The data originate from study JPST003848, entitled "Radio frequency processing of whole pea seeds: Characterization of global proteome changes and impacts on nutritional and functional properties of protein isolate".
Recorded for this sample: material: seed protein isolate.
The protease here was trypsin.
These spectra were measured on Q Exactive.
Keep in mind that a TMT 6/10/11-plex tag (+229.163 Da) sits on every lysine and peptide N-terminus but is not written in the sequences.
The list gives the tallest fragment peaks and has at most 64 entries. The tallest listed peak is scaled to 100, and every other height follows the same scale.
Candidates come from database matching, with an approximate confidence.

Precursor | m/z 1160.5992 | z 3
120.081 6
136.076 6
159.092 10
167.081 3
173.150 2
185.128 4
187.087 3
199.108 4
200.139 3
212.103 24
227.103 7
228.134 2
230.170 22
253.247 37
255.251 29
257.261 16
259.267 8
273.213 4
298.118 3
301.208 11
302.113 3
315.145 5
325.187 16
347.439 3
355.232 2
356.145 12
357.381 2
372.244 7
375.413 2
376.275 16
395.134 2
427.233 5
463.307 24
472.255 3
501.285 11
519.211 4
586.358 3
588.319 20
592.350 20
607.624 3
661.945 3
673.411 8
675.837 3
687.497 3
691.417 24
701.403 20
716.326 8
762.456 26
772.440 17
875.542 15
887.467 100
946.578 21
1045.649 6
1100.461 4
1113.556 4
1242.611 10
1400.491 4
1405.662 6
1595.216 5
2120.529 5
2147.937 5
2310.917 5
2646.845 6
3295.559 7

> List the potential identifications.
AAESLADPEEYPNLFEDWQVALAVESK
ID confidence: secure, 99%
Not ruled out: none in contention

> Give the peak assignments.
Imm-F = 120.081, Imm-Y = 136.076, Imm-W = 159.092, internal LA = 185.128, internal PE-CO = 199.108, internal NL-CO = 200.139, internal PN = 212.103, internal PE = 227.103, internal NL = 228.134, tag ion = 230.170, a1 = 273.213, b1 = 301.208, internal DW = 302.113, internal WQ = 315.145, internal PNL = 325.187, internal VALA = 355.232, internal PEE = 356.145, b2 = 372.244, y1 = 376.275, y2 = 463.307, internal PNLF = 472.255, b3 = 501.285, internal PEEY = 519.211, b4 = 588.319, y3 = 592.350, y4-H2O = 673.411, y4 = 691.417, b5 = 701.403, internal PNLFED = 716.326, y5 = 762.456, b6 = 772.440, y6 = 875.542, b7 = 887.467, y7 = 946.578, y8 = 1045.649, b9 = 1113.556, b10 = 1242.611, b11 = 1405.662

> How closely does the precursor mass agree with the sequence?
Against the calculated m/z of 1160.5923, the error is +6.0 ppm.